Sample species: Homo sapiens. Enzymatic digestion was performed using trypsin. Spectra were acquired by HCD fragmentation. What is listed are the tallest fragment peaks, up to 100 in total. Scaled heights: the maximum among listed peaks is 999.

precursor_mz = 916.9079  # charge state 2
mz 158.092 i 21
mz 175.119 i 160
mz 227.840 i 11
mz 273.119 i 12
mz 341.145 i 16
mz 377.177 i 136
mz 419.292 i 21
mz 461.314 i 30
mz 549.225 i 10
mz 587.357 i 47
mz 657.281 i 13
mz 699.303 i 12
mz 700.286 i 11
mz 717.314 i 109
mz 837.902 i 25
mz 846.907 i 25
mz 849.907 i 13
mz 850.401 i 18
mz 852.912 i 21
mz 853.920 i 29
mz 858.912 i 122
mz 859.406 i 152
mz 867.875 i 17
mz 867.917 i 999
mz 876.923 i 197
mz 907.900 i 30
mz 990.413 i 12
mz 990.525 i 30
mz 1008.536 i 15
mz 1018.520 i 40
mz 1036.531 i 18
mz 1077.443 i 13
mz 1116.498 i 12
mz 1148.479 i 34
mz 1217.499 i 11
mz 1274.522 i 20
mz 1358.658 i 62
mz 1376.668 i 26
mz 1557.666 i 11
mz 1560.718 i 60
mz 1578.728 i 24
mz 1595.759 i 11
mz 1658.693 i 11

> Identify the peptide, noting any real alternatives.
(tmtpro)-RGS(ph)ASGSEPAGDSDR, high, 99%

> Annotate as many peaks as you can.
158.092 = y1-NH3 | 175.119 = y1 | 273.119 = y2-NH3 | 341.145 = internal-PAGD | 377.177 = y3 | 461.314 = b1 | 549.225 = y5 | 587.357 = b3-H3PO4 | 699.303 = y7-H2O | 700.286 = y7-NH3 | 717.314 = y7 | 867.917 = precursor-H3PO4++ | 907.900 = precursor-H2O++ | 990.413 = y10 | 1018.520 = b8-H3PO4 | 1077.443 = y11 | 1116.498 = b8 | 1148.479 = y12 | 1217.499 = y13-H3PO4 | 1274.522 = y14-H3PO4 | 1358.658 = b12-H3PO4 | 1560.718 = b14-H3PO4 | 1658.693 = b14

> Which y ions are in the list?
y1, y3, y5, y7, y10, y11 and y12.

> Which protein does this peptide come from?
Biotin--protein ligase (HLCS, P50747), residues 77 to 91.

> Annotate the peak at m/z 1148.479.
The ion at m/z 1148.479 is y12, corresponding to the last 12 residues (ASGSEPAGDSDR), charge 1+.

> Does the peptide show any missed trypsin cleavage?
Missed after R1; count 1.